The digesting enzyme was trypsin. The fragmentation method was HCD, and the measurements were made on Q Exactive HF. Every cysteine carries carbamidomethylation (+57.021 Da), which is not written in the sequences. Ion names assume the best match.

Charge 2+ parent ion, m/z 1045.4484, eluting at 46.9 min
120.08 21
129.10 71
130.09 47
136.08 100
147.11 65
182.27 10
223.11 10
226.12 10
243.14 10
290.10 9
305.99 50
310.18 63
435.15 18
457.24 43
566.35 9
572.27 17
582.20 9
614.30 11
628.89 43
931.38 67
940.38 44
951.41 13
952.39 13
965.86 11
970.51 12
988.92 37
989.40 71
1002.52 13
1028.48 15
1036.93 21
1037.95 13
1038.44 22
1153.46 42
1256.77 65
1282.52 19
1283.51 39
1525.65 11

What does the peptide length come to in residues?
Length: 17 residues.

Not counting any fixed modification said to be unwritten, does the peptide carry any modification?
None.

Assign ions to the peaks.
147.11 → y1 +K
310.18 → y2 +Y
457.24 → y3 +F
572.27 → y4 +D
951.41 → y7 +SYE
1038.44 → y8 +S
1153.46 → y9 +D
1282.52 → y10 +E
1525.65 → y12 +DK
988.92 → y16(2+)
129.10 → y1-18
130.09 → y1-17
1036.93 → p-17(2+)
290.10 → int DSS
120.08 → imm F
136.08 → imm Y

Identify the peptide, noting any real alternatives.
  INSSYDKEDSSYEDFYK (confidence 99%)

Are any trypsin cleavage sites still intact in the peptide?
Yes, 1: after K7.